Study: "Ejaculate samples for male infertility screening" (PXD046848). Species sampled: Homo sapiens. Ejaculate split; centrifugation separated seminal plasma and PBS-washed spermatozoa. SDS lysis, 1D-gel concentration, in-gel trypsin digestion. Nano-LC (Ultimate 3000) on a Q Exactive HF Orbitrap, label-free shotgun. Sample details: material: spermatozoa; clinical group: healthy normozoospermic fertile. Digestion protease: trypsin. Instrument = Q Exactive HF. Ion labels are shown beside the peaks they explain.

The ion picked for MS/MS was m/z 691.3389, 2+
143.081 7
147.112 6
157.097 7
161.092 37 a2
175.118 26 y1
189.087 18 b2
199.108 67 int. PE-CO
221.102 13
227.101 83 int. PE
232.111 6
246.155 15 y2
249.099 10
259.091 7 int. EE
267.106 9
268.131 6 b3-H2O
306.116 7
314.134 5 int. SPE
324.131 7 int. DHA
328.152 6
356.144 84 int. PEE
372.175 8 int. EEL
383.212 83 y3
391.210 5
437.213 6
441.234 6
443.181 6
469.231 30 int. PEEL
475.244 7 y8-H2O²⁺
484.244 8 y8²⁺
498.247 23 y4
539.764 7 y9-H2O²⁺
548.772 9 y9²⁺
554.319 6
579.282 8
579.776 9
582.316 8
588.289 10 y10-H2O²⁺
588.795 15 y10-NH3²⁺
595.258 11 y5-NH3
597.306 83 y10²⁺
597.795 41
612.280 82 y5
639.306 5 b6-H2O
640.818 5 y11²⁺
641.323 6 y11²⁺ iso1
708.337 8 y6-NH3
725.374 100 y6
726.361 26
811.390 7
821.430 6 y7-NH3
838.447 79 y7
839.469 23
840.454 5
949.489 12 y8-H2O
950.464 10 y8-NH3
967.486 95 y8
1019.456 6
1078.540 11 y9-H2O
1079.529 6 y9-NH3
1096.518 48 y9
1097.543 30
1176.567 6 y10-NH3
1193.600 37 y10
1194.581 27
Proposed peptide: TSPEELLNDHAR
How sure: 99%
Modifications: none | Calculated monoisotopic mass: 1380.6634 Da | Mass error: -0.1 ppm | Share of listed intensity explained: 80% | Observed mass: 1380.663 Da | Order not fixed by the main ion series: none